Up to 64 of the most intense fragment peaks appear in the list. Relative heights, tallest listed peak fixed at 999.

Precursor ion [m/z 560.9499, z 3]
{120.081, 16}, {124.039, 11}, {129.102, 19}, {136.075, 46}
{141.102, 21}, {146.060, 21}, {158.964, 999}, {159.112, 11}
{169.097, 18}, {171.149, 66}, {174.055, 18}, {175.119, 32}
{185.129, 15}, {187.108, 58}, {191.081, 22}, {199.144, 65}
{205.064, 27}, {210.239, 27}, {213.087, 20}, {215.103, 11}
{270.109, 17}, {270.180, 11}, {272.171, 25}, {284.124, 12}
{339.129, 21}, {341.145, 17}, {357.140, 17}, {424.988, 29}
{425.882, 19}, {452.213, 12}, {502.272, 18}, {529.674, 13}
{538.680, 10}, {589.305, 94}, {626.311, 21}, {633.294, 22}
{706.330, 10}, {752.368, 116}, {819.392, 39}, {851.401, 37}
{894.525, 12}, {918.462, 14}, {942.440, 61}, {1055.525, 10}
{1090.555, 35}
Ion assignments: Imm-Y (136.075) | a(2) (171.149) | y(1) (175.119) | b(2) (199.144) | internal-PDG (270.109) | b(3) (270.180) | internal-APD (284.124) | internal-APDG (341.145) | internal-PDGS (357.140) | y(4) (502.272) | y(5) (589.305) | b(7) (626.311) | y(12)²⁺ (706.330) | y(6) (752.368) | y(7) (942.440) | y(8) (1055.525)
Proposed peptides:
#1 VVAPDGSIW(+3.99)YSNNVR - 0.90
PTMs: oxidation to kynurenine on W9 | Formula: C74H113N21O24 | Monoisotopic mass: 1679.8267 Da | Error: +0.7 ppm | Bonds covered: 8 of 14 | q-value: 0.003 | Taxon: Candidatus Nitrosocaldus | Order not shown by the fragments: P4-S7, N12-V14

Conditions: This sample is of Candidatus Nitrosocaldus cavascurensis origin. Sample details: material: cell membrane fraction; medium: freshwater medium with 1 mM ammonium chloride and 1 mM pyruvate; setting: bioreactor batch culture at 68 °C, pH 7.0; extract: n-dodecyl-beta-D-maltoside solubilized membrane proteins, blue-native PAGE gel bands. Protease for the digest: trypsin. Run on Q Exactive HF. These are deconvoluted peaks, so an ion of higher charge, the precursor included, can appear at its 1+ m/z.